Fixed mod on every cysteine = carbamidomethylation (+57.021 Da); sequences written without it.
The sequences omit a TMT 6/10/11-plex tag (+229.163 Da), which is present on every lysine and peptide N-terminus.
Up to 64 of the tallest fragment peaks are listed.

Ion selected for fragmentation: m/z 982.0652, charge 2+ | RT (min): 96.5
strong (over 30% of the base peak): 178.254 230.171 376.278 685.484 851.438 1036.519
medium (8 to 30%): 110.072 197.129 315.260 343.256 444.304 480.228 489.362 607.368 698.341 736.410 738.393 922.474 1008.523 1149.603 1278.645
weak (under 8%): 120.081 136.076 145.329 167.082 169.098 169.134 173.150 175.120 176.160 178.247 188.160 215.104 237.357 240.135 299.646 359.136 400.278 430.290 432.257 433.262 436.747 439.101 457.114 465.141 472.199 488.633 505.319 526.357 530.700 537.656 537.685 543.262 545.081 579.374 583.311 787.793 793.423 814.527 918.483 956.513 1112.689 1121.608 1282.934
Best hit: ITYEDANLEPVIK
Posterior probability: 0.99
Calculated monoisotopic mass: 1962.1079 Da | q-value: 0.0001 | From protein: S-layer domain protein (Dhaf_0491, B8FU09) | Organism: Desulfitobacterium hafniense | Observed mass: 1962.116 Da | Stretches of unproven order: P10-V11
Fragment annotation: 376.278 is y1; 489.362 is y2; 685.484 is y4; 814.527 is y5; 1112.689 is y8; 343.256 is b1; 444.304 is b2; 607.368 is b3; 736.410 is b4; 851.438 is b5; 922.474 is b6; 1036.519 is b7; 1149.603 is b8; 1278.645 is b9; 315.260 is a1; 579.374 is a3; 1008.523 is a7; 1121.608 is a8; 169.134 is internal PV-CO; 197.129 is internal PV; 136.076 is imm. Y; 230.171 is whole tag

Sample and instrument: The sample was sourced from Desulfitobacterium hafniense DCB-2. Experimental condition: strain: DCB-2; material: cells; extract: OFF-Gel peptide fraction; fraction: 01. The digesting enzyme was trypsin. Note that the data were acquired on Orbitrap Fusion Lumos with HCD fragmentation.